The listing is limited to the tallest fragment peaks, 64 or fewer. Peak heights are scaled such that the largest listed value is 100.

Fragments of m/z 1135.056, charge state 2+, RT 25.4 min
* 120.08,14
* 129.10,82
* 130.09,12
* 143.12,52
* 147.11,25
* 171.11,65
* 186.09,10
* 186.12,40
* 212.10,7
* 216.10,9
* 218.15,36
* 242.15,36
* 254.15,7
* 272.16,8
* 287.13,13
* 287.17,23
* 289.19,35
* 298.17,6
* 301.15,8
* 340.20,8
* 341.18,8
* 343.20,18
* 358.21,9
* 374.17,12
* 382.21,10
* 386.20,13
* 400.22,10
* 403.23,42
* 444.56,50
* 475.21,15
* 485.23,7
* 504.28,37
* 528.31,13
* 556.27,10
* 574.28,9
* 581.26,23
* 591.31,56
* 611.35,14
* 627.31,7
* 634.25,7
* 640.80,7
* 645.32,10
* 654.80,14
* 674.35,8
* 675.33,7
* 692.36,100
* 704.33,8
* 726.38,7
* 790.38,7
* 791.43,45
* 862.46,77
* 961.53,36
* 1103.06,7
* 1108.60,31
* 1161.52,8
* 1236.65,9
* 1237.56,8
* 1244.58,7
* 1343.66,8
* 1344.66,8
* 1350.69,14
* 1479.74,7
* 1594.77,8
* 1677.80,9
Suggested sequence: AVATGKM(+15.99)DENQFVAVTSTNAAK [99%]
Share of listed intensity explained: 87%; Bond coverage: 20 of 21; Precursor neutral mass: 2268.097 Da
Labelled peaks: {"immonium F": 120.08, "y1-H2O": 129.10, "y1-NH3": 130.09, "a2": 143.12, "y1": 147.11, "b2": 171.11, "NA internal": 186.09, "GK internal": 186.12, "TN internal": 216.10, "y2": 218.15, "b3": 242.15, "y3-NH3": 272.16, "TNA internal": 287.13, "TGK internal": 287.17, "y3": 289.19, "b4": 343.20, "ATGK internal": 358.21, "STNA internal": 374.17, "b5-H2O": 382.21, "y4-NH3": 386.20, "b5": 400.22, "y4": 403.23, "y5": 504.28, "b6": 528.31, "y6-NH3": 574.28, "b11 2+": 581.26, "y6": 591.31, "b7-CH4SO": 611.35, "b12 2+": 654.80, "y7-H2O": 674.35, "y7-NH3": 675.33, "y7": 692.36, "b13 2+": 704.33, "b8-CH4SO": 726.38, "b8": 790.38, "y8": 791.43, "y9": 862.46, "y10": 961.53, "parent-CH4SO 2+": 1103.06, "y11": 1108.60, "b11": 1161.52, "y12": 1236.65, "b12-CH4SO": 1244.58, "b13-CH4SO": 1343.66, "b13-CH4SO iso1": 1344.66, "y13": 1350.69, "y14": 1479.74, "y15": 1594.77, "y16-CH4SO": 1677.80}

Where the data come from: Sample origin: Homo sapiens. Conditions of this sample: clinical group: histologically normal; time: fetal; material: brain; extract: SDS-PAGE gel protein fractionation; method: gel fractionation, LTQ Orbitrap Velos; fraction: 13. Protease used: trypsin. Dissociation method: HCD.